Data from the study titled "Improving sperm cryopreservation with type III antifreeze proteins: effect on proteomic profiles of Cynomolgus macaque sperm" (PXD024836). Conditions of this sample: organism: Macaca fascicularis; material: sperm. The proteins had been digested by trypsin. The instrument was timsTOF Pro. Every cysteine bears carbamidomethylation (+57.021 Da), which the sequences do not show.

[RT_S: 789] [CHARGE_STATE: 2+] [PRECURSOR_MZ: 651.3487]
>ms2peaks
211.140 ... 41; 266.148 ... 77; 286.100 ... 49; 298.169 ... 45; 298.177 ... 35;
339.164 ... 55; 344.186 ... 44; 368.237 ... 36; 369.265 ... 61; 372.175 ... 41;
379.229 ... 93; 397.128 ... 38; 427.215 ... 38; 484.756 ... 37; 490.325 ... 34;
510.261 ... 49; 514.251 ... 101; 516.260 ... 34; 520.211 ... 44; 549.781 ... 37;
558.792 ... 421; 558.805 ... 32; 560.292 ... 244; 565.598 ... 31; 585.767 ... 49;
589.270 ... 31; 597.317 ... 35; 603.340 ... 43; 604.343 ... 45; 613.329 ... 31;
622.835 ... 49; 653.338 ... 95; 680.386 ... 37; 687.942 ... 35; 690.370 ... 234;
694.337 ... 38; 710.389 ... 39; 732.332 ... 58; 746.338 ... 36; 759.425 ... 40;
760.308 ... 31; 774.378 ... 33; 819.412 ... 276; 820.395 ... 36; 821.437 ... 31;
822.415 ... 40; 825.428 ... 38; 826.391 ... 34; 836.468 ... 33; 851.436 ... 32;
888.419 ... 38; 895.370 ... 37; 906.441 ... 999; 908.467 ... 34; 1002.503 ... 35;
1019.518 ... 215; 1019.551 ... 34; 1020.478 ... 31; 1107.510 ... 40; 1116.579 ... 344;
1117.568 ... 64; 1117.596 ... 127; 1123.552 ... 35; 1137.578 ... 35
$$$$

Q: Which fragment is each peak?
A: y5 603.340, y6 +S 690.370, y7 +E 819.412, y8 +S 906.441, y9 +I 1019.518, y9^2 510.261, y10 +P 1116.579, y10^2 558.792, y11^2 +K 622.835, y3-NH3 344.186, y9-NH3 1002.503, b3-NH3 266.148, b4-NH3 379.229, internal PI 211.140, internal PISE 427.215

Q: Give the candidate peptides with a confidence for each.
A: GKPISESLESVR
Assignment confidence: 0.99

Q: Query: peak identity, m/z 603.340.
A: The signal at m/z 603.340 corresponds to y5, namely the last 5 residues (LESVR), charge 1+.

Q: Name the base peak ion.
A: Identity of m/z 906.441: y8 - the last 8 residues (SESLESVR), charge 1+.